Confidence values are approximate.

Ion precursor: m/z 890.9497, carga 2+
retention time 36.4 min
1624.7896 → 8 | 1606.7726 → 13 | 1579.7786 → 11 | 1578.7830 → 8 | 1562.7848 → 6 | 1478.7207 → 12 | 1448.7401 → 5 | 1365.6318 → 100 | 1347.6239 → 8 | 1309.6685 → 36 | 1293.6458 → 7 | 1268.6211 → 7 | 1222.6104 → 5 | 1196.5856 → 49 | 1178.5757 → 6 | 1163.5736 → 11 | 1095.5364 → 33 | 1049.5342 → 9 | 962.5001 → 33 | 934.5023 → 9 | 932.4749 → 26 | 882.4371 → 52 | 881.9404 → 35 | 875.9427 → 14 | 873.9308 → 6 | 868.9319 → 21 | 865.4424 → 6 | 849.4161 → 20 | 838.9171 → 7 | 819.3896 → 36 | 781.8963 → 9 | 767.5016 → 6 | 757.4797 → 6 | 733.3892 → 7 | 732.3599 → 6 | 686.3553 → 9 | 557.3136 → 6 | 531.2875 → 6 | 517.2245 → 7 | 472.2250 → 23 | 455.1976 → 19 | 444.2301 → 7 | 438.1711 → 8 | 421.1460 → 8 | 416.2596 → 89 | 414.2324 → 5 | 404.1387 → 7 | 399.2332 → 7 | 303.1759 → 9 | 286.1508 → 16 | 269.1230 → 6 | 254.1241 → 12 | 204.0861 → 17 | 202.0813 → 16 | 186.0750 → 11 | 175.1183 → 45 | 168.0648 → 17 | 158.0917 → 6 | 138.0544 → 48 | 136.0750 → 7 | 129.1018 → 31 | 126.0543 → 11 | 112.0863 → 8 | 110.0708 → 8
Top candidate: SNNRITYISNSDLQR
Estimated probability: 0.99
Competing matches: -
Calculated monoisotopic mass: 1779.8864 Da | Precursor mass error: -0.9 ppm | Intensity explained: 75% | Cleavages seen: 13 of 14 | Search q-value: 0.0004 | From protein: Toll-like receptor 2 (TLR2, O60603) | Species: Homo sapiens
Labelled peaks:
1624.7896 → 8 "unknown" | 1606.7726 → 13 "b14" | 1579.7786 → 11 "a14 iso1" | 1578.7830 → 8 "a14" | 1562.7848 → 6 "y13-17" | 1478.7207 → 12 "b13" | 1448.7401 → 5 "y12-17" | 1365.6318 → 100 "b12" | 1347.6239 → 8 "b12-18" | 1309.6685 → 36 "y11" | 1293.6458 → 7 "unknown" | 1268.6211 → 7 "unknown" | 1222.6104 → 5 "unknown" | 1196.5856 → 49 "y10" | 1178.5757 → 6 "y10-18" | 1163.5736 → 11 "b10" | 1095.5364 → 33 "y9" | 1049.5342 → 9 "b9" | 962.5001 → 33 "b8" | 934.5023 → 9 "a8" | 932.4749 → 26 "y8" | 882.4371 → 52 "precursor-17^2" | 881.9404 → 35 "precursor-18^2" | 875.9427 → 14 "unknown" | 873.9308 → 6 "unknown" | 868.9319 → 21 "unknown" | 865.4424 → 6 "unknown" | 849.4161 → 20 "b7" | 838.9171 → 7 "y14-17^2" | 819.3896 → 36 "y7" | 781.8963 → 9 "y13-17^2" | 767.5016 → 6 "unknown" | 757.4797 → 6 "unknown" | 733.3892 → 7 "y12^2" | 732.3599 → 6 "y6" | 686.3553 → 9 "b6" | 557.3136 → 6 "unknown" | 531.2875 → 6 "y4" | 517.2245 → 7 "unknown" | 472.2250 → 23 "b4" | 455.1976 → 19 "b4-17" | 444.2301 → 7 "a4" | 438.1711 → 8 "unknown" | 421.1460 → 8 "unknown" | 416.2596 → 89 "y3" | 414.2324 → 5 "unknown" | 404.1387 → 7 "int(SNSD)" | 399.2332 → 7 "y3-17" | 303.1759 → 9 "y2" | 286.1508 → 16 "y2-17" | 269.1230 → 6 "unknown" | 254.1241 → 12 "unknown" | 204.0861 → 17 "unknown" | 202.0813 → 16 "b2" | 186.0750 → 11 "unknown" | 175.1183 → 45 "y1" | 168.0648 → 17 "unknown" | 158.0917 → 6 "y1-17" | 138.0544 → 48 "unknown" | 136.0750 → 7 "immonium Y" | 129.1018 → 31 "unknown" | 126.0543 → 11 "unknown" | 112.0863 → 8 "immonium R-17" | 110.0708 → 8 "unknown"

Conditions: The specimen is from Homo sapiens. Sample conditions: material: tumor tissue; clinical group: clear cell renal cell carcinoma; extract: HLA class II peptides (Tü39 and L243 immunoprecipitation). No protease was used to prepare these peptides. The peptide ions were fragmented by HCD; the mass spectrometer was LTQ Orbitrap.